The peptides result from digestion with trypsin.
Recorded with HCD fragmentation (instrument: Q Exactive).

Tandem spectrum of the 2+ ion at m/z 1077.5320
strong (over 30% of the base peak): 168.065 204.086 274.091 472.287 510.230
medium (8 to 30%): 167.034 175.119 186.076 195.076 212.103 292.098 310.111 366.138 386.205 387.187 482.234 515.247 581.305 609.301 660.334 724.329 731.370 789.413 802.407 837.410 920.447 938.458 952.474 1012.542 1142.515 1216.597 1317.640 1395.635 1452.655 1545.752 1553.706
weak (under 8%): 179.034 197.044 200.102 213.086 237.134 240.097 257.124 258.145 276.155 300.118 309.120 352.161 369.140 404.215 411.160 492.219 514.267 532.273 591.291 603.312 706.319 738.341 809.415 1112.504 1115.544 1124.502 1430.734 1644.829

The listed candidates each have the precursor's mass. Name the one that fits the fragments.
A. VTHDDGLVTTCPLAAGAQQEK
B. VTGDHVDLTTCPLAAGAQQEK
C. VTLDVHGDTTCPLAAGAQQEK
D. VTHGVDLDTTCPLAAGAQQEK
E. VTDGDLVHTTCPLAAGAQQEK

Option B, VTGDHVDLTTCPLAAGAQQEK. Matched b and y fragment ions: 15 for A, 21 for B, 14 for C, 16 for D and 14 for E.

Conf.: near certain, 99%
Fragment ions:
- 200.10: internal-AQ
- 237.13: internal-HV
- 257.12: internal-QQ
- 258.15: b3+
- 276.16: y2+
- 352.16: internal-DHV
- 386.21: y3-H2O+
- 387.19: y3-NH3+
- 404.22: y3+
- 411.16: internal-TGDH
- 482.23: a5+
- 492.22: b5-H2O+
- 510.23: b5+
- 514.27: y4-H2O+
- 515.25: y4-NH3+
- 532.27: y4+
- 581.31: a6+
- 591.29: b6-H2O+
- 603.31: y5+
- 609.30: b6+
- 660.33: y6+
- 706.32: b7-H2O+
- 724.33: b7+
- 731.37: y7+
- 802.41: y8+
- 809.42: a8+
- 837.41: b8+
- 920.45: b9-H2O+
- 938.46: b9+
- 1012.54: y10+
- 1115.54: y11+
- 1124.50: b11-H2O+
- 1142.52: b11+
- 1216.60: y12+
- 1317.64: y13+
- 1430.73: y14+
- 1545.75: y15+
- 1644.83: y16+